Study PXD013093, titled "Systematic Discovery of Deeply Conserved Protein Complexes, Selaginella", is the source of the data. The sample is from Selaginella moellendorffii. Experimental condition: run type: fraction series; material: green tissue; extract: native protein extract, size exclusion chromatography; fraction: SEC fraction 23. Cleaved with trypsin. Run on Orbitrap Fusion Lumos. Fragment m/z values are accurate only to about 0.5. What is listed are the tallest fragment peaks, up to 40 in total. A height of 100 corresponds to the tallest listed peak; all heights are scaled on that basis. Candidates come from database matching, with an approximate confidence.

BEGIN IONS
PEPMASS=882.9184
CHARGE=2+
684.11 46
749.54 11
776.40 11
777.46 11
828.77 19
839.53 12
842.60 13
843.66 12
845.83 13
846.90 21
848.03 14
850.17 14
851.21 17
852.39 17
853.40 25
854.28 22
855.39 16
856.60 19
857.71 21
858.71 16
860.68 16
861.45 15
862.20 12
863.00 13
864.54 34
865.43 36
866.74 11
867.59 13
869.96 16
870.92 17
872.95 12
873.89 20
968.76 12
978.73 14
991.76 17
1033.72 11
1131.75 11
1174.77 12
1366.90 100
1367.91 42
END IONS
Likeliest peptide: LADVPDYMQGNEVWK [90%]
Elemental formula: C79H117N19O25S
Backbone bonds with an ion: 4 of 14
Fragment matches:
- y7, 860.68
- y8, 991.76
- y11, 1366.90
- y11++, 684.11
- b9, 1033.72
- y7-H2O, 842.60
- y11 isotope, 1367.91